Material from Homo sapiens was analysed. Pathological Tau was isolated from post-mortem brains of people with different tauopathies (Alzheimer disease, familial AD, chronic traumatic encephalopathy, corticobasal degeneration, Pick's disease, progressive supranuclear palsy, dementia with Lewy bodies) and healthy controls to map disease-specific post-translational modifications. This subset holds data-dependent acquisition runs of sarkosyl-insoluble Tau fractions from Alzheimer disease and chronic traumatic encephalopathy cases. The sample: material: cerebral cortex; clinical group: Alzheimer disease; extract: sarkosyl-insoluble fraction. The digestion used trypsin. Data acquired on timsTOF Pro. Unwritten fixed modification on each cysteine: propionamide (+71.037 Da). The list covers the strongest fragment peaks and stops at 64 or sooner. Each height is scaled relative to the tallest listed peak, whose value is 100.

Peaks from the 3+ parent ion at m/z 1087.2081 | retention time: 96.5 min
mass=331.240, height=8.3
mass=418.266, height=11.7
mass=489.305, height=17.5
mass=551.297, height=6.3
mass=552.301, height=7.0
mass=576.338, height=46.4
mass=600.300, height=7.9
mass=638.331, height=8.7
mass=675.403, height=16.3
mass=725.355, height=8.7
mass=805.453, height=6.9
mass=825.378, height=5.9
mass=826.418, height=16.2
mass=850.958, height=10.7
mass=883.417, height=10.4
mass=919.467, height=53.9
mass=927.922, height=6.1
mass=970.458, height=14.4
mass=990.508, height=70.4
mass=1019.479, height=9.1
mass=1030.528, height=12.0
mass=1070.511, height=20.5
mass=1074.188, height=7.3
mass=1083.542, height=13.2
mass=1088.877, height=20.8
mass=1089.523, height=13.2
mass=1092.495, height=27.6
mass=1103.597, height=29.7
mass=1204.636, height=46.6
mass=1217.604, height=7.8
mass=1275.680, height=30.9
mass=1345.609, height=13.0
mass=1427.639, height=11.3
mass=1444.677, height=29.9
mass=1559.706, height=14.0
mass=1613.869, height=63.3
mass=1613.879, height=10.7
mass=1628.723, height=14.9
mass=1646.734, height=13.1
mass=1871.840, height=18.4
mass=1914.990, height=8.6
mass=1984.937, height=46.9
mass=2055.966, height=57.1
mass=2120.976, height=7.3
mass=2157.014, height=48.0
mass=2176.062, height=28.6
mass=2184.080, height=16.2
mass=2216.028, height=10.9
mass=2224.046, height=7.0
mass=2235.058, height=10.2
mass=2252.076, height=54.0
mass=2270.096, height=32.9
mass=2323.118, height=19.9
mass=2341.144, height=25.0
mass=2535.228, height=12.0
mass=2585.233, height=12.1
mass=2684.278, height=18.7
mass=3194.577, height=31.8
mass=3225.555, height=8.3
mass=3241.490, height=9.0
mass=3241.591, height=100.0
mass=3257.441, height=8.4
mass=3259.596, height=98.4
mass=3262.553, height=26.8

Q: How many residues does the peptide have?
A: Number of residues: 32.

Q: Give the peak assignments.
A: y(3) at 331.240; y(4) at 418.266; y(5) at 489.305; b(5) at 551.297; y(11) 2+ at 552.301; y(6) at 576.338; b(6) at 638.331; y(7) at 675.403; b(7) at 725.355; b(8) at 826.418; y(17) 2+ at 850.958; b(9) at 883.417; y(9) at 919.467; b(18)-NH3 2+ at 927.922; b(10) at 970.458; y(10) at 990.508; b(20)-H2O 2+ at 1019.479; b(21)-NH3 2+ at 1070.511; b(11) at 1083.542; y(11) at 1103.597; y(12) at 1204.636; y(24) 2+ at 1217.604; y(13) at 1275.680; b(13) at 1345.609; b(14)-NH3 at 1427.639; b(14) at 1444.677; b(15) at 1559.706; y(16) at 1613.879; b(16)-H2O at 1628.723; b(16) at 1646.734; b(18) at 1871.840; y(19) at 1914.990; b(19) at 1984.937; b(20) at 2055.966; b(21) at 2157.014; b(22)-H2O at 2252.076; b(22) at 2270.096; b(23)-H2O at 2323.118; b(23) at 2341.144; y(25) at 2535.228; b(25) at 2585.233; b(26) at 2684.278; precursor at 3259.596

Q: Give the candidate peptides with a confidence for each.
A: HLSNVSSTGSIDM(+15.99)VDSPQLATLADEVSASLAK
Confidence in the match: near certain